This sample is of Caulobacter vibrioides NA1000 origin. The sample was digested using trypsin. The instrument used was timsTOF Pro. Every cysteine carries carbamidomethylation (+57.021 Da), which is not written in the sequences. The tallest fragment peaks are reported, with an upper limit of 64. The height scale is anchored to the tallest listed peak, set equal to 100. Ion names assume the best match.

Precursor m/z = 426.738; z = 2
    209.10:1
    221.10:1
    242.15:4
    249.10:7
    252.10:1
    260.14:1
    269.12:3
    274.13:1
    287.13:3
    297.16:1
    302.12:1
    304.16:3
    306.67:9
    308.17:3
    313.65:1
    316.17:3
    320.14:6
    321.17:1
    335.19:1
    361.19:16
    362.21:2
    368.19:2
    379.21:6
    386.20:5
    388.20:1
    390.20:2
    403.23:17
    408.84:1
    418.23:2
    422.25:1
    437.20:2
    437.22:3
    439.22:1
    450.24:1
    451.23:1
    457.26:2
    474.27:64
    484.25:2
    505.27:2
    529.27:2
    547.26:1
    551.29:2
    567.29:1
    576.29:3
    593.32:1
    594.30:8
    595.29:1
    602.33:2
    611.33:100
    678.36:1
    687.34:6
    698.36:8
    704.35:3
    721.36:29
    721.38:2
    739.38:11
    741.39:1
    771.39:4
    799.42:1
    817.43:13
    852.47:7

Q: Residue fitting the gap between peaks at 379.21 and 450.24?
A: With a residue mass of 71.04, alanine (A) matches the gap of 71.03.

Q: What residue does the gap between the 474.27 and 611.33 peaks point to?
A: Taking the difference yields 137.06, in agreement with histidine (H), residue mass 137.06.

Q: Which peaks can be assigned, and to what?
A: 304.16 [y2], 403.23 [y3], 474.27 [y4], 611.33 [y5], 739.38 [y6], 242.15 [b2], 379.21 [b3], 450.24 [b4], 678.36 [b6], 287.13 [y2-NH3], 386.20 [y3-NH3], 593.32 [y5-H2O], 594.30 [y5-NH3], 297.16 [y5-H2O++], 721.38 [y6-H2O], 361.19 [y6-H2O++], 422.25 [a4], 418.23 [prec-NH3++], 852.47 [prec], 209.10 [HA internal], 308.17 [HAV internal]

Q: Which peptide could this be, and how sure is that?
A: LQHAVER, 99%

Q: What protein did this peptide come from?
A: Feruloyl-CoA synthetase (CCNA_00395, A0A0H3C4G9), residues 141 to 147.

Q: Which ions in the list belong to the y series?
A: y2, y3, y4, y5 and y6.

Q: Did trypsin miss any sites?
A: No missed cleavages.